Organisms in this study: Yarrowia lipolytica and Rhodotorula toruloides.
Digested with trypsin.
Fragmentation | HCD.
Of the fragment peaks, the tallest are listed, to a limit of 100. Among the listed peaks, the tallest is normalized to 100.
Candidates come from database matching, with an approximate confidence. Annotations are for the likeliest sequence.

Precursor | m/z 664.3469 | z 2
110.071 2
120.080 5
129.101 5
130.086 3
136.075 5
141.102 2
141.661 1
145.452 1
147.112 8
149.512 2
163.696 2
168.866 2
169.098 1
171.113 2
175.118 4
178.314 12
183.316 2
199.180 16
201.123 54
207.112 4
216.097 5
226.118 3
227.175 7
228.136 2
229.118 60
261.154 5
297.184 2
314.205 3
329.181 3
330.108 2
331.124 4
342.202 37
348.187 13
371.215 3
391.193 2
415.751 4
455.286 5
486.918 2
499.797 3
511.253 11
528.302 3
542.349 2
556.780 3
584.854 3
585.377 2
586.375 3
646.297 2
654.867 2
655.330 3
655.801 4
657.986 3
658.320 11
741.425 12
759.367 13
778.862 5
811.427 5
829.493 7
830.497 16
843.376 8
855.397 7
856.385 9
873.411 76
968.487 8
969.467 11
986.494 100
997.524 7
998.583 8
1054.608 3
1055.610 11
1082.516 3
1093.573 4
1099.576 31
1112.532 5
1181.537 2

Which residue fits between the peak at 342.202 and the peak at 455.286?
The residue mass of leucine or isoleucine (L/I) is 113.084, which matches the gap of 113.084.

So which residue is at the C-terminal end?
K, that is, lysine.

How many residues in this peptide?
11 residues long.

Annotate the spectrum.
120.080 immonium F
129.101 y1-18
130.086 y1-17
136.075 immonium Y
147.112 y1
199.180 int LI-28
201.123 a2
216.097 int NT
227.175 int LI
228.136 int IN
229.118 b2
261.154 y2
314.205 a3
329.181 int INT
342.202 b3
348.187 y3
455.286 b4
511.253 y4
658.320 y5
759.367 y6
855.397 y7-18
856.385 y7-17
873.411 y7
968.487 y8-18
969.467 y8-17
986.494 y8
1099.576 y9

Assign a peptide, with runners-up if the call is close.
DLIINTFYSNK
Posterior probability: 0.99